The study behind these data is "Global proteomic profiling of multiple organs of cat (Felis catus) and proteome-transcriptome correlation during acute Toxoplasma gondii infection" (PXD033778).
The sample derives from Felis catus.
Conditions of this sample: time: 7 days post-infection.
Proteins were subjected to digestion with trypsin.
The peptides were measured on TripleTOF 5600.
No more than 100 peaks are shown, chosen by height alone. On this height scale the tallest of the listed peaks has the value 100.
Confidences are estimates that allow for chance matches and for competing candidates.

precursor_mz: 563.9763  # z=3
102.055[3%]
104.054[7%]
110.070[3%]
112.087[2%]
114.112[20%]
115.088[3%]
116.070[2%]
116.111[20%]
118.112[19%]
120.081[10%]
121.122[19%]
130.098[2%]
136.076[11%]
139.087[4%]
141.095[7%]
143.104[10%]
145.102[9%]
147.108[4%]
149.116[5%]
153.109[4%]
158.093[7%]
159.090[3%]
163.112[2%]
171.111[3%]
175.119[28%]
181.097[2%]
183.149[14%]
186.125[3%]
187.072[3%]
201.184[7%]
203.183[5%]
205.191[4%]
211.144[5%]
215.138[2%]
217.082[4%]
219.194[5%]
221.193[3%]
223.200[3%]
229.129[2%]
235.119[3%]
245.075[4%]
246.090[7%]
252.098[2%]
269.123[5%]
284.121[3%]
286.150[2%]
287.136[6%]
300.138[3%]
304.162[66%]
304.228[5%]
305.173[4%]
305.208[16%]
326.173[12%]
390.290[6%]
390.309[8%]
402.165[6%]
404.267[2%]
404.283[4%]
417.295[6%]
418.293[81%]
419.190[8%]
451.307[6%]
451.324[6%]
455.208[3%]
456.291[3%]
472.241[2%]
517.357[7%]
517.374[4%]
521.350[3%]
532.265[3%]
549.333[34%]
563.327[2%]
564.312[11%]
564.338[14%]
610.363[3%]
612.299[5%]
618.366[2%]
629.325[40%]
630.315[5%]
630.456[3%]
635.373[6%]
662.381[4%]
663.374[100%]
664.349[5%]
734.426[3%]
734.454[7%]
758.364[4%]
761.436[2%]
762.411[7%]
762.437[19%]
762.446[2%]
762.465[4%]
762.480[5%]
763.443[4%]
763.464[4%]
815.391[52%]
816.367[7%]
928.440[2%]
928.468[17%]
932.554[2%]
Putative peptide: [iTRAQ8plex]-IMNVIGEPIDER (almost certain, 99%)
Modifications: an iTRAQ 8-plex tag on the N-terminus
Chemical formula: C66[13C]7H124N19[15N]O23S
Calculated mass: 1688.9074 Da
Precursor mass error: -0.2 ppm
Intensity explained: 68%
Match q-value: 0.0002
Observed mass: 1688.907 Da
Stretches of unproven order: none
Marked peaks: 102.055 is imm E | 104.054 is imm M | 112.087 is imm R-NH3 | 114.112 is tag reporter | 116.111 is tag reporter | 118.112 is tag reporter | 121.122 is tag reporter | 158.093 is y1-NH3 | 171.111 is int(IG) | 175.119 is y1 | 183.149 is int(PI-CO) | 187.072 is int(GE) | 211.144 is int(PI) | 217.082 is int(DE-CO) | 245.075 is int(DE) | 246.090 is int(MN) | 284.121 is int(GEP) | 286.150 is y2-H2O | 287.136 is y2-NH3 | 304.162 is y2 | 390.309 is a1 | 402.165 is y3-NH3 | 418.293 is b1 | 419.190 is y3 | 455.208 is int(EPID) | 521.350 is a2 | 532.265 is y4 | 549.333 is b2 | 612.299 is y5-NH3 | 629.325 is y5 | 635.373 is a3 | 663.374 is b3 | 734.454 is a4 | 758.364 is y6 | 762.437 is b4 | 815.391 is y7 | 928.468 is y8 | 932.554 is b6